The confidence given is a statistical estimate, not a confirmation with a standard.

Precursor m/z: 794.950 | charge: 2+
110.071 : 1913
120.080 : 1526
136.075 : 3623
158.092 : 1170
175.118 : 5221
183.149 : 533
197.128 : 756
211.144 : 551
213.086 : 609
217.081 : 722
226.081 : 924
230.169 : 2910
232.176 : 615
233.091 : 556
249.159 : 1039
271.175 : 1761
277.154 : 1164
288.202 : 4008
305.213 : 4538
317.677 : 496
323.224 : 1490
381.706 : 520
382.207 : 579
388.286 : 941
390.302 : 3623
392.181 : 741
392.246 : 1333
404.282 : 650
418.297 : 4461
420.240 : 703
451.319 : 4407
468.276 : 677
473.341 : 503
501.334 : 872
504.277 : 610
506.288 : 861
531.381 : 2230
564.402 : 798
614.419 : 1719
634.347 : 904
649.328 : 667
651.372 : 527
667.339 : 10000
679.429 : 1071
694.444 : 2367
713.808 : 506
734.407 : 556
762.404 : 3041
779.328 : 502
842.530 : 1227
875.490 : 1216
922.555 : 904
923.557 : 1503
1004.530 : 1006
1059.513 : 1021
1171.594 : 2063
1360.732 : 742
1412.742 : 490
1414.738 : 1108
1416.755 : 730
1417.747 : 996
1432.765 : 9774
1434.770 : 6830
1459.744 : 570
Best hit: [+304.2071]-ILYLDYSEIR - 99%
Mods: a TMTpro tag on the N-terminus
Chemical formula: C68[13C]7H118N14[15N]2O21
Calculated mass: 1587.8833 Da
Cleavages seen: 7 of 9
Protein's organism: Mus musculus
Stretches of unproven order: L4-D5, S7-E8
Ion assignments: Y immonium = 136.075 | y1-NH3 = 158.092 | y1 = 175.118 | y2-NH3 = 271.175 | y2 = 288.202 | whole tag = 305.213 | a1 = 390.302 | internal YLD = 392.181 | b1 = 418.297 | y4 = 504.277 | b2 = 531.381 | y5-H2O = 649.328 | y5 = 667.339 | b3 = 694.444 | b5 = 922.555 | y9 = 1171.594
Probably co-isolated: [+304.2071]-SNQQLENDLNLMDIK[+304.2071] (3+), giving y1 = 451.319 | b2 = 506.288 | y2 = 564.402 | b3 = 634.347 | y3 = 679.429 | b4 = 762.404 | b5 = 875.490 | y5 = 923.557 | b6 = 1004.530

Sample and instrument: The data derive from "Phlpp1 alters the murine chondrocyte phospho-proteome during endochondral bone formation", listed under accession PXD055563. This sample is of Mus musculus origin. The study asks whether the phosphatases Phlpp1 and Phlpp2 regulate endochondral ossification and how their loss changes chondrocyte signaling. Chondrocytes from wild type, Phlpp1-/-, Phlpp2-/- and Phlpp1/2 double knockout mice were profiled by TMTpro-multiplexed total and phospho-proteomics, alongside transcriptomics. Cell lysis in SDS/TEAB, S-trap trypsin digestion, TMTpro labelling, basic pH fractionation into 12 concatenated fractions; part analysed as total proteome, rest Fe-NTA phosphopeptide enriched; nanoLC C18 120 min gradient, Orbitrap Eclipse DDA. Experimental condition: material: chondrocytes; extract: total protein (unenriched); fraction: 11. The proteins were cleaved with trypsin.